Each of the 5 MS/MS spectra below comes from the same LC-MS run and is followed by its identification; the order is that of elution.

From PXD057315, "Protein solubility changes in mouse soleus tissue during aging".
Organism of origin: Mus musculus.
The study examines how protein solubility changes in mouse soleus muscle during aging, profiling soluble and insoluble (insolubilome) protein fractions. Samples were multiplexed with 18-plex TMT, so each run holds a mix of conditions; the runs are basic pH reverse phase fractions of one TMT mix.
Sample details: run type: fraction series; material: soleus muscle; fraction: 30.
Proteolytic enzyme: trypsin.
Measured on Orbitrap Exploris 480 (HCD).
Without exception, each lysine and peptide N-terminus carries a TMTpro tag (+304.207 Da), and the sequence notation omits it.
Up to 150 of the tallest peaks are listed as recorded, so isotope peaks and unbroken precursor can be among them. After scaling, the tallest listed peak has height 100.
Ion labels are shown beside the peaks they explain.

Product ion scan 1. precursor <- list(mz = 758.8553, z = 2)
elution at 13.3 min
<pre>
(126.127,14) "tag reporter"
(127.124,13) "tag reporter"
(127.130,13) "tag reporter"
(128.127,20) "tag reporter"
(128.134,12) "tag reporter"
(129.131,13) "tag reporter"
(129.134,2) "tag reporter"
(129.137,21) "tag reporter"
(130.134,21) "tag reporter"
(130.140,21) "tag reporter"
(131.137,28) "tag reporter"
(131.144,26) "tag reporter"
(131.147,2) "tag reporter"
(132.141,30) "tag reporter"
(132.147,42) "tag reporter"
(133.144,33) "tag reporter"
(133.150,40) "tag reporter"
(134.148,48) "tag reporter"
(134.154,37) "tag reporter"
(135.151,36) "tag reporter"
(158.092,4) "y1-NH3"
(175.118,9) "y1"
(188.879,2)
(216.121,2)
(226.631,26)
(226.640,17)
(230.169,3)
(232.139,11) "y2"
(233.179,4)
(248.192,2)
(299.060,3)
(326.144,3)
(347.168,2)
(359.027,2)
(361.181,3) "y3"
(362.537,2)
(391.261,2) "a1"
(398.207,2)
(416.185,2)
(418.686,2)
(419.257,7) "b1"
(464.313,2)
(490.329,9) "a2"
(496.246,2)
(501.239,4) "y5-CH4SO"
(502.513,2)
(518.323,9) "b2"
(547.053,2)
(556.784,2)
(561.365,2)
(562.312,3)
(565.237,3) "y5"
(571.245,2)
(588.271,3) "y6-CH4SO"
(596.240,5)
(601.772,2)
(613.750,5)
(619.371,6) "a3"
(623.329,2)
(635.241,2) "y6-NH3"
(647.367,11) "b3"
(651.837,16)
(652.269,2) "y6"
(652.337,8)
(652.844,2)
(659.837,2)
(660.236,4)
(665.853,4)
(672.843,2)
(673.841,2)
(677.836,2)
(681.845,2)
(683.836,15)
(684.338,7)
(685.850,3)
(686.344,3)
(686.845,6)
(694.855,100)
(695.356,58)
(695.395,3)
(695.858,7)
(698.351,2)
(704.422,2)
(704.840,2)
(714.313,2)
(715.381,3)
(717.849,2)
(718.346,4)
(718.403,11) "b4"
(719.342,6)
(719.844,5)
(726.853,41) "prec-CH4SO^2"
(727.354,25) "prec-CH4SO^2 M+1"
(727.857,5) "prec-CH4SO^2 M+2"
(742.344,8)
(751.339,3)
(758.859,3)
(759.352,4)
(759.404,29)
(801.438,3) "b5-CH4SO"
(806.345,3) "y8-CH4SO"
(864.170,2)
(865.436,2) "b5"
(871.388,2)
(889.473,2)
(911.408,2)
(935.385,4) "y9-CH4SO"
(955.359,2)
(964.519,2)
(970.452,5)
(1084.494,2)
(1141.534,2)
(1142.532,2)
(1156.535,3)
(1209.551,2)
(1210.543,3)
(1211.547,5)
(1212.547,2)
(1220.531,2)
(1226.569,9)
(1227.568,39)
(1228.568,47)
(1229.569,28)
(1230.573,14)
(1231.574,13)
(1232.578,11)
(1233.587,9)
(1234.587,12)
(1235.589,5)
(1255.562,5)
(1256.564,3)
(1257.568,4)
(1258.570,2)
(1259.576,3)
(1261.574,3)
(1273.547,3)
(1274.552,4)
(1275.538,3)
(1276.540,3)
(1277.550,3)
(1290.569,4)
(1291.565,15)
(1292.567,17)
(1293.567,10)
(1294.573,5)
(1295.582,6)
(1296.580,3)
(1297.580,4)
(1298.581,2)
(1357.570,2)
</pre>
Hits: {"NVEAM[+15.9949]SGM[+15.9949]EGR": "fairly confident"}
Precursor error: -1.4 ppm
From protein: Troponin I, slow skeletal muscle (Tnni1, Q9WUZ5)

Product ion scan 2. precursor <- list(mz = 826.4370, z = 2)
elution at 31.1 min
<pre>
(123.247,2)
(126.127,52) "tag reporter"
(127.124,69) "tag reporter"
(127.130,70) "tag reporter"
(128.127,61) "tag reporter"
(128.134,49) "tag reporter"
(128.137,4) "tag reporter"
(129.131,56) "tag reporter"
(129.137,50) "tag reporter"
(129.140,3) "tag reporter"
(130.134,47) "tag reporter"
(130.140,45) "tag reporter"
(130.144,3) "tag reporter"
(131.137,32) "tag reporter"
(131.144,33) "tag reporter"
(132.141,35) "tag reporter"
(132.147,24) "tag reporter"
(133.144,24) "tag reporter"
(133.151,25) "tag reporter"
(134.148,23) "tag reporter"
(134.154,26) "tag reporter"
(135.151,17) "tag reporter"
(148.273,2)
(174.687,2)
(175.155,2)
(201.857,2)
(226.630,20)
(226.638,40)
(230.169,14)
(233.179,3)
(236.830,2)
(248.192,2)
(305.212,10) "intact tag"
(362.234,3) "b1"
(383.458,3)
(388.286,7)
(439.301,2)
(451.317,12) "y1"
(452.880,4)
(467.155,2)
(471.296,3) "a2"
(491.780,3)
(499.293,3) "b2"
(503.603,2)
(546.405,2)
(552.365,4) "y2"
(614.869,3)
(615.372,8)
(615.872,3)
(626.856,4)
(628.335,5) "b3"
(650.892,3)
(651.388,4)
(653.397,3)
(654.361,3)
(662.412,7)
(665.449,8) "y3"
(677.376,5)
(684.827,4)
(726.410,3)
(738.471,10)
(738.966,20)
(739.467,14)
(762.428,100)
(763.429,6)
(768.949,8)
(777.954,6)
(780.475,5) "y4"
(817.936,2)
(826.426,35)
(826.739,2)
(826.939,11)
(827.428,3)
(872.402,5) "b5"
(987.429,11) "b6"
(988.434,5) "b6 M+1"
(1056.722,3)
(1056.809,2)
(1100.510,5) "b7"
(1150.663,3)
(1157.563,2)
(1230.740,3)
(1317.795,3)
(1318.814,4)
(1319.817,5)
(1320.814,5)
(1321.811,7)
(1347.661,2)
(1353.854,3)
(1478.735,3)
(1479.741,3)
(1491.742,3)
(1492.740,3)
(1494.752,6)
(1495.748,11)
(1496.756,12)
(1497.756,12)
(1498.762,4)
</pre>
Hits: {"GHEEDDITK": "fairly confident"}
Precursor error: -7.0 ppm
From protein: Wolframin (Wfs1, P56695)

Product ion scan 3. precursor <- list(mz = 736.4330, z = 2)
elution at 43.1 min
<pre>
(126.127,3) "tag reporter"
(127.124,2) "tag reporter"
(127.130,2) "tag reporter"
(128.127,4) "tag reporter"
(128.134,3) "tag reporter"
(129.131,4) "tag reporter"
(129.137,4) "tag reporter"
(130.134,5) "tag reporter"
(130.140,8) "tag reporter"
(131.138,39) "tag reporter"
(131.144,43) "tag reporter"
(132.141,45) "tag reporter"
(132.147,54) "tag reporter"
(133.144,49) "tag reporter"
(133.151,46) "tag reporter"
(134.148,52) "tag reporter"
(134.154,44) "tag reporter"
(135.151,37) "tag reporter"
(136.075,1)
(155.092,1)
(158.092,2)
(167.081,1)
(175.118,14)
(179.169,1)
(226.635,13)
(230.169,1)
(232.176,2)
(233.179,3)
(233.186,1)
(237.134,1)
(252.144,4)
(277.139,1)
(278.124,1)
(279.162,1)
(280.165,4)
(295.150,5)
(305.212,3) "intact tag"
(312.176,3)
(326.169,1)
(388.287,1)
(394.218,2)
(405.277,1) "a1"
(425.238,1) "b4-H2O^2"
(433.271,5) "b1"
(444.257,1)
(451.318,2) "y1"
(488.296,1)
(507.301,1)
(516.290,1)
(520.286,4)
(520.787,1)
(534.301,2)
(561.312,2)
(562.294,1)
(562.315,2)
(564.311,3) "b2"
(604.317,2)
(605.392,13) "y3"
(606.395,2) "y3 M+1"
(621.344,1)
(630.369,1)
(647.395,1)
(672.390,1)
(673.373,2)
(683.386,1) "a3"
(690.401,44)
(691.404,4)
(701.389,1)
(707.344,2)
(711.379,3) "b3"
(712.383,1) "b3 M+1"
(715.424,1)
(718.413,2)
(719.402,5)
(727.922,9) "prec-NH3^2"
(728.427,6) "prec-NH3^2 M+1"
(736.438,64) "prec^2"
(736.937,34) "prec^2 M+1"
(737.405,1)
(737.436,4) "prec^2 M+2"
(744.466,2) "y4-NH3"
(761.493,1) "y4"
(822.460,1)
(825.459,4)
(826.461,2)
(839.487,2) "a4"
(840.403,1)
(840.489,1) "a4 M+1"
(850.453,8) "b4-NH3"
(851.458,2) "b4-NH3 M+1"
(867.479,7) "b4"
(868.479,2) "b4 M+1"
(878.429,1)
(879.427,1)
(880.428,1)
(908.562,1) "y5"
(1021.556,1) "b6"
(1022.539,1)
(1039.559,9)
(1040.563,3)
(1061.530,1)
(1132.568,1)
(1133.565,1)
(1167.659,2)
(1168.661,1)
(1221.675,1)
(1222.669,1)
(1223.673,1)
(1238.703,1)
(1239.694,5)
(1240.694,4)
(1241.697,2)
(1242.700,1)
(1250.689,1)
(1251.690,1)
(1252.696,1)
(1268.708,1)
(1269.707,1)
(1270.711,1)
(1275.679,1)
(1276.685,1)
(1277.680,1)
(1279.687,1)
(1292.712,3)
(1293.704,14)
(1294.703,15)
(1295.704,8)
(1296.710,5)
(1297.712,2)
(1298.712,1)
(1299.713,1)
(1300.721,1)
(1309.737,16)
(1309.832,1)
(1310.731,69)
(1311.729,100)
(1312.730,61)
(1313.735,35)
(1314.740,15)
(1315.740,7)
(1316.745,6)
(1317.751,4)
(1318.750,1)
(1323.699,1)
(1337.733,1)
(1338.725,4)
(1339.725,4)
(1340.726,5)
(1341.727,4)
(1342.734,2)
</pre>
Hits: {"QMFRPGK": "fairly confident"}
Precursor error: -7.6 ppm
From protein: Synaptopodin 2-like protein (Synpo2l, Q8BWB1)

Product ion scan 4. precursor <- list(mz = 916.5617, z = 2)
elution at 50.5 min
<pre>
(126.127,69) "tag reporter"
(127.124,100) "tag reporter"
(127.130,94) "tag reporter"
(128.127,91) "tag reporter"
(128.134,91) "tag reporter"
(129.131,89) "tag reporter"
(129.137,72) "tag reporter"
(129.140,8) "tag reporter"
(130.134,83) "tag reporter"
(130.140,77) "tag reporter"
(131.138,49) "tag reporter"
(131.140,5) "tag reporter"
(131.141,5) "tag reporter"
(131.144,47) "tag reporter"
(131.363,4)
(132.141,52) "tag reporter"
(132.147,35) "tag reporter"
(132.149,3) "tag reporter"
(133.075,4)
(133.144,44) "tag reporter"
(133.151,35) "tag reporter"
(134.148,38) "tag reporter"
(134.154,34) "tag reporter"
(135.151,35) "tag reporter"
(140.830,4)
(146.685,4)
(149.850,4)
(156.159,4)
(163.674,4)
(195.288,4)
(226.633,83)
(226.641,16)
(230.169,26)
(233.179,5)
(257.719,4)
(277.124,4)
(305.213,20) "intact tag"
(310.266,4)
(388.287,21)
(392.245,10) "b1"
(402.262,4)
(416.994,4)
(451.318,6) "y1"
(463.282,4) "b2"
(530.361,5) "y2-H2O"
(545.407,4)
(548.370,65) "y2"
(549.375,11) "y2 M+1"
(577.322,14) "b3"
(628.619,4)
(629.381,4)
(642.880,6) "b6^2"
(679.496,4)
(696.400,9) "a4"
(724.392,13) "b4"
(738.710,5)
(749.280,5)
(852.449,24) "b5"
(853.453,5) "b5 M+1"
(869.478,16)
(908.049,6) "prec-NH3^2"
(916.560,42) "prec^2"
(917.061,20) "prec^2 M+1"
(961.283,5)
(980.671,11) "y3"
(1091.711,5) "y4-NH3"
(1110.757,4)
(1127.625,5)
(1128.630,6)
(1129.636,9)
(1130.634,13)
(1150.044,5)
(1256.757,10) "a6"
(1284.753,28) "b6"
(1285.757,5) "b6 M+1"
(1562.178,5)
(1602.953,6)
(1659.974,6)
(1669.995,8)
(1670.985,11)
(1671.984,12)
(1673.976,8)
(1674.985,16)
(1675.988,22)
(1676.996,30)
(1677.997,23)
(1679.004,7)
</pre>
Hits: {"SANFQKPK": "confident"}
Precursor error: -2.7 ppm
From protein: Myosin-2 (Myh2, G3UW82)

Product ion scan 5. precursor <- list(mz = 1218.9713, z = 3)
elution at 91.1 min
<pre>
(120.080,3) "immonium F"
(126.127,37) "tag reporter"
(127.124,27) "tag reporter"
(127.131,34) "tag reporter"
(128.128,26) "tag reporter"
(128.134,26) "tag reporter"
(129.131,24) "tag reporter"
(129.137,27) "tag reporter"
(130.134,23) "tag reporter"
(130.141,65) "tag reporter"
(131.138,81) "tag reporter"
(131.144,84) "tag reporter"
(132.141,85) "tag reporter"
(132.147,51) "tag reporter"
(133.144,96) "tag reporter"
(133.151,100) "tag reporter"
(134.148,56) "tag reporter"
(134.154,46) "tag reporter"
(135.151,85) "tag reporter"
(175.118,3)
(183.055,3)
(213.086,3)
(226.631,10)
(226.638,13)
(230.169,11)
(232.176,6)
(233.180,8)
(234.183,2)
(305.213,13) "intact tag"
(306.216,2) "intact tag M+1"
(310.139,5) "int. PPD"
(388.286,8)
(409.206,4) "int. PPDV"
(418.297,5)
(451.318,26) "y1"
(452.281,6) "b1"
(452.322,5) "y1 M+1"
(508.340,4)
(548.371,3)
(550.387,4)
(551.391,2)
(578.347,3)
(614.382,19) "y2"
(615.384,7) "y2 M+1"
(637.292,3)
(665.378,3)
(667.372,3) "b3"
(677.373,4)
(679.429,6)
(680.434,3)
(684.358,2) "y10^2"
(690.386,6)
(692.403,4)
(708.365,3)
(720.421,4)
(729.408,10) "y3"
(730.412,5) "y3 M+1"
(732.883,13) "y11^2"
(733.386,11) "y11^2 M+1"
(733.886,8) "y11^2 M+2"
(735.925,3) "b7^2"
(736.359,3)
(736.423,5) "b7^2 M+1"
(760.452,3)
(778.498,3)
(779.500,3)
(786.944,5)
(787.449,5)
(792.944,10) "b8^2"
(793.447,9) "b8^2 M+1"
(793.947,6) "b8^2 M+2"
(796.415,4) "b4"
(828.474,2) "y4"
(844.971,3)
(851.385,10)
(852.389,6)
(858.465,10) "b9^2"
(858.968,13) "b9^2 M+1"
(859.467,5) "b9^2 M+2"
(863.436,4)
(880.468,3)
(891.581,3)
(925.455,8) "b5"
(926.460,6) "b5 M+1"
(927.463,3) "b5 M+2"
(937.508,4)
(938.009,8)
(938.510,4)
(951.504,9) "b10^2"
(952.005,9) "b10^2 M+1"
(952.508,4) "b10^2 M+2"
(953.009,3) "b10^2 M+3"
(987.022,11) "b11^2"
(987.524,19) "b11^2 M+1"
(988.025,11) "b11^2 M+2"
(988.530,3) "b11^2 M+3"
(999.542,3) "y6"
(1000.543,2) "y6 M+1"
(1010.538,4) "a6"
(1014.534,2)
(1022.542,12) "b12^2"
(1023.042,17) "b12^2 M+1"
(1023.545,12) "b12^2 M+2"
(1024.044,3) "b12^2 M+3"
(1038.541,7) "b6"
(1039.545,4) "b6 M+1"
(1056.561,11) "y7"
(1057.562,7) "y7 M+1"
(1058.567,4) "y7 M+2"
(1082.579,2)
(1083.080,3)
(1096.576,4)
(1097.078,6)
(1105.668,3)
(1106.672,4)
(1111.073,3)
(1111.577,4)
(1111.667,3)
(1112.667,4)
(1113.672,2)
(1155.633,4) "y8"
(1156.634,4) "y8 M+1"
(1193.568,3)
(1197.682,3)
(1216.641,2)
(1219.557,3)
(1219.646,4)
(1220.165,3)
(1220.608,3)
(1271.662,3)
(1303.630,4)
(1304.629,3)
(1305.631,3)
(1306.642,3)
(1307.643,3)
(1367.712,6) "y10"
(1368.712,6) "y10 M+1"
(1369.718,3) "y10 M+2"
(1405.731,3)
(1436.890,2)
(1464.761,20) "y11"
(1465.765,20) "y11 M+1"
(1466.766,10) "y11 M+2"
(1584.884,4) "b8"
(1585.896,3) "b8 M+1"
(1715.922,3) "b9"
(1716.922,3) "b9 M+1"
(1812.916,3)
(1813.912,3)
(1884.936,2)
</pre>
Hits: {"FSQEEIKNMWAAFPPDVGGNVDYK": "confident"}
Precursor error: -2.4 ppm